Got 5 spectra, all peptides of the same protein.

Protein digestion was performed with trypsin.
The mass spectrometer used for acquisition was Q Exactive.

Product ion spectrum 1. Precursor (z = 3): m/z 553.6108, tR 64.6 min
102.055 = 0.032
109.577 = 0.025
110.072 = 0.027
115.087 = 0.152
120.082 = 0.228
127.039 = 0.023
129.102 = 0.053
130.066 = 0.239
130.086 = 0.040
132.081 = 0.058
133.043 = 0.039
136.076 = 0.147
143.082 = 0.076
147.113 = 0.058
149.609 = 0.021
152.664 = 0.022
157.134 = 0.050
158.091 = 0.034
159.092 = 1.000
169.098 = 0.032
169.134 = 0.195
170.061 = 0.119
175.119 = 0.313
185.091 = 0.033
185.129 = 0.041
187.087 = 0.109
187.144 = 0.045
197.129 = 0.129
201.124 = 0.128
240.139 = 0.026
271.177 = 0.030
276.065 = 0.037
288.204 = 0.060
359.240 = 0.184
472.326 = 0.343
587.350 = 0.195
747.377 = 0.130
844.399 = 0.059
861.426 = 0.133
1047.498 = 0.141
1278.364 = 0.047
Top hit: AAWSPVWNC(cam)DLALR
Confidence: 0.99
Peak annotations:
a2: 115.087
C(cam) immonium: 133.043
b2: 143.082
LA-CO internal: 157.134
y1-NH3: 158.091
W immonium: 159.092
PV-CO internal: 169.134
y1: 175.119
SP internal: 185.091
LA internal: 185.129
PV internal: 197.129
y2-NH3: 271.177
C(cam)D internal: 276.065
y2: 288.204
y3: 359.240
y4: 472.326
y5: 587.350
y6: 747.377
y7-NH3: 844.399
y7: 861.426
y8: 1047.498

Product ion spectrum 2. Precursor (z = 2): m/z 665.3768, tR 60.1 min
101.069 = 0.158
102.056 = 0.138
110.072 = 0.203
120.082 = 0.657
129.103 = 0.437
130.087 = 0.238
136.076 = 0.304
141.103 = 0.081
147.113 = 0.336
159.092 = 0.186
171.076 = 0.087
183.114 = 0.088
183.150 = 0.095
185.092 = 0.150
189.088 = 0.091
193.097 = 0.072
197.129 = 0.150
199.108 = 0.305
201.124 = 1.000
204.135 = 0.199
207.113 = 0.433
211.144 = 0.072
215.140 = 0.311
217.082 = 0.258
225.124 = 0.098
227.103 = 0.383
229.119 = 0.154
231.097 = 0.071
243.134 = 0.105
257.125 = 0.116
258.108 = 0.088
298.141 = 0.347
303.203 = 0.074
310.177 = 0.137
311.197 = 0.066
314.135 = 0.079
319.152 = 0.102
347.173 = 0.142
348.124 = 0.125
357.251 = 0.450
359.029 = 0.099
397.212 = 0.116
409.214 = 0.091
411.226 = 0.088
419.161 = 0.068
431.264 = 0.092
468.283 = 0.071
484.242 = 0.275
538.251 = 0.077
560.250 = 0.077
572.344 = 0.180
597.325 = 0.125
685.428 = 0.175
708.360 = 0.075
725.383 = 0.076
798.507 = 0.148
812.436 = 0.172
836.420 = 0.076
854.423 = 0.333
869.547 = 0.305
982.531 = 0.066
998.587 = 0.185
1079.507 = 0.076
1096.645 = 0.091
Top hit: FSPEALLSQPLK
Confidence: 0.99
Peak annotations:
E immonium: 102.056
F immonium: 120.082
y1-H2O: 129.103
y1-NH3: 130.087
y1: 147.113
a2: 207.113
PEA internal: 298.141
SPE internal: 314.135
y3: 357.251
PEAL internal: 411.226
y4-NH3: 468.283
y5: 572.344
y6: 685.428
y7: 798.507
y8: 869.547
y9: 998.587
Another precursor seems to contribute: ELTTEIDNNIEQISSYK, charge 3, m/z 666.33; its peaks: b2 243.134, y2 310.177, y3 397.212, y4 484.242, y5 597.325, y6 725.383, y7 854.423

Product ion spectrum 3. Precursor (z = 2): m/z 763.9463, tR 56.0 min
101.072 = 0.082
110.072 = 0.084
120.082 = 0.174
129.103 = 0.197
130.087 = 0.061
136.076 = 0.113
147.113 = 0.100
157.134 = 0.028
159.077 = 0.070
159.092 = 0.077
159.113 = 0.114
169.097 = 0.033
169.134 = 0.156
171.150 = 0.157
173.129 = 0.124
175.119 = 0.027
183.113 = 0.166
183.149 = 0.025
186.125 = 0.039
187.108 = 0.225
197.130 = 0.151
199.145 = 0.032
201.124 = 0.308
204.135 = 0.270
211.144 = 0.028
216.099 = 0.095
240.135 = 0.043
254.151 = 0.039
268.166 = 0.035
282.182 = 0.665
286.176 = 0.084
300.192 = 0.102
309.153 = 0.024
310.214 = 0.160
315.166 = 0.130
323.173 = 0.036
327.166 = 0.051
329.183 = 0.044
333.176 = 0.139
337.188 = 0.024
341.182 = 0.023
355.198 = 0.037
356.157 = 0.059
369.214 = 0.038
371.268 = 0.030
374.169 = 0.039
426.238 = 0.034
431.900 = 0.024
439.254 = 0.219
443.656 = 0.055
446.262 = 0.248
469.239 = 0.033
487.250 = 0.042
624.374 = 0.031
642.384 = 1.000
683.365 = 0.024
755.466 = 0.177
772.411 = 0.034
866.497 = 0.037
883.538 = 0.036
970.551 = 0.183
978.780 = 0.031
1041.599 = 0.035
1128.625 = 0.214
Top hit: ISVVSASQLPVLEGK
Confidence: 0.99
Peak annotations:
Q immonium: 101.072
y1-H2O: 129.103
y1-NH3: 130.087
y1: 147.113
SA internal: 159.077
PV-CO internal: 169.134
VV-CO internal: 171.150
a2: 173.129
b2-H2O: 183.113
LP-CO internal: 183.149
y2-H2O: 186.125
y2-NH3: 187.108
PV internal: 197.130
VV internal: 199.145
b2: 201.124
y2: 204.135
LP internal: 211.144
SQ internal: 216.099
SVV-H2O internal: 268.166
b3-H2O: 282.182
SVV internal: 286.176
b3: 300.192
LPV internal: 310.214
y3-H2O: 315.166
SQL internal: 329.183
y3: 333.176
SASQ internal: 374.169
SQLP internal: 426.238
PVLE internal: 439.254
y4: 446.262
y6-H2O: 624.374
y6: 642.384
y7: 755.466
b8: 772.411
y8-NH3: 866.497
y8: 883.538
y9: 970.551
y10: 1041.599
y11: 1128.625

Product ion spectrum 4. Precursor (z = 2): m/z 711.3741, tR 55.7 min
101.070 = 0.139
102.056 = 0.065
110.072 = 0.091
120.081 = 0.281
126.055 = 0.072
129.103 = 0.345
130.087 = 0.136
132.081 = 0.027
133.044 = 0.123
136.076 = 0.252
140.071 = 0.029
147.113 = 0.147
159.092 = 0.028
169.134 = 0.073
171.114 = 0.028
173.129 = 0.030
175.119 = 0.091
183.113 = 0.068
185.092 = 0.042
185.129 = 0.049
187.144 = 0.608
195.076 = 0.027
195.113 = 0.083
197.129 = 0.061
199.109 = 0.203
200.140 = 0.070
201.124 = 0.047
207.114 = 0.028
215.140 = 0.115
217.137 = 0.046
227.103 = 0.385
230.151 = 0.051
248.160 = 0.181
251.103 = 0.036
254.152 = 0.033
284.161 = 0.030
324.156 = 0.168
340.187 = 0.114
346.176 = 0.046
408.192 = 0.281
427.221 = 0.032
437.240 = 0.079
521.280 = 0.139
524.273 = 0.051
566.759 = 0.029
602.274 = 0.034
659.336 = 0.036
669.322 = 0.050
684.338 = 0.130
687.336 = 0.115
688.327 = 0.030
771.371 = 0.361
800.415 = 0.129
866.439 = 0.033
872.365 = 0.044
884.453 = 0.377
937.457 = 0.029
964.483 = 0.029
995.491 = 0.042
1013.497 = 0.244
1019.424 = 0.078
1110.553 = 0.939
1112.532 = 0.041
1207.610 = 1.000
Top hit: TLPPELSYLC(cam)TK
Confidence: 0.99
Peak annotations:
E immonium: 102.056
y1-H2O: 129.103
y1-NH3: 130.087
C(cam) immonium: 133.044
Y immonium: 136.076
y1: 147.113
LS-CO internal: 173.129
LS-H2O internal: 183.113
a2: 187.144
PP internal: 195.113
b2-H2O: 197.129
PE-CO internal: 199.109
LS internal: 201.124
b2: 215.140
PE internal: 227.103
y2-H2O: 230.151
y2: 248.160
SY internal: 251.103
PPE internal: 324.156
PEL internal: 340.187
y3: 408.192
PELS internal: 427.221
LPPE internal: 437.240
y4: 521.280
PPELS internal: 524.273
y5: 684.338
PPELSY internal: 687.336
y6: 771.371
y7-H2O: 866.439
y7: 884.453
y8-H2O: 995.491
y8: 1013.497
y9: 1110.553
y10: 1207.610

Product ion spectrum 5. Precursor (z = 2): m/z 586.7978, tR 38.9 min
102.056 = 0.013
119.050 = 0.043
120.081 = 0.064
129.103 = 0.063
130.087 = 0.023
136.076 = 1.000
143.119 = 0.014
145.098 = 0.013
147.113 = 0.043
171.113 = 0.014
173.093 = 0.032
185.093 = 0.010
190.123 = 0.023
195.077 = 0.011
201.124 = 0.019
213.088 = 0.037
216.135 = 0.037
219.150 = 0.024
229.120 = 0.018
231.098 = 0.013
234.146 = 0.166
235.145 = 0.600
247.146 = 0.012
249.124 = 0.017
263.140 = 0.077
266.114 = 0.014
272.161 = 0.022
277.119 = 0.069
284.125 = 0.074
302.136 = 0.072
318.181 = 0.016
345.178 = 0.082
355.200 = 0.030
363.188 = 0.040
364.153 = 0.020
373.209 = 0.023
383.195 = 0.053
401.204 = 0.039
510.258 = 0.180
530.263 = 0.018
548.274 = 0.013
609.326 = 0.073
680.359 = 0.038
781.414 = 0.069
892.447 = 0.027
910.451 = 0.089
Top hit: YVETAVFESK
Confidence: 0.99
Peak annotations:
E immonium: 102.056
F immonium: 120.081
y1-H2O: 129.103
y1-NH3: 130.087
Y immonium: 136.076
AV-CO internal: 143.119
TA-CO internal: 145.098
y1: 147.113
AV internal: 171.113
TA internal: 173.093
VE-CO internal: 201.124
ET-H2O internal: 213.088
y2-H2O: 216.135
VF-CO internal: 219.150
VE internal: 229.120
ET internal: 231.098
y2: 234.146
a2: 235.145
VF internal: 247.146
FE-CO internal: 249.124
b2: 263.140
TAV internal: 272.161
FE internal: 277.119
ETA-H2O internal: 284.125
ETA internal: 302.136
AVF internal: 318.181
y3-H2O: 345.178
y3: 363.188
FES internal: 364.153
VETA internal: 401.204
y4: 510.258
y5: 609.326
y6: 680.359
y7: 781.414
y8-H2O: 892.447
y8: 910.451

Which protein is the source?
6-bladed beta-propeller (HMPREF9195_01693, A0AA87TE89, Treponema medium).

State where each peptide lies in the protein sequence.
YVETAVFESK (135-144), ISVVSASQLPVLEGK (506-520), FSPEALLSQPLK (521-532), AAWSPVWNCDLALR (535-548), TLPPELSYLCTK (604-615).

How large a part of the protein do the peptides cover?
Coverage: 63 of 685 residues, 9%.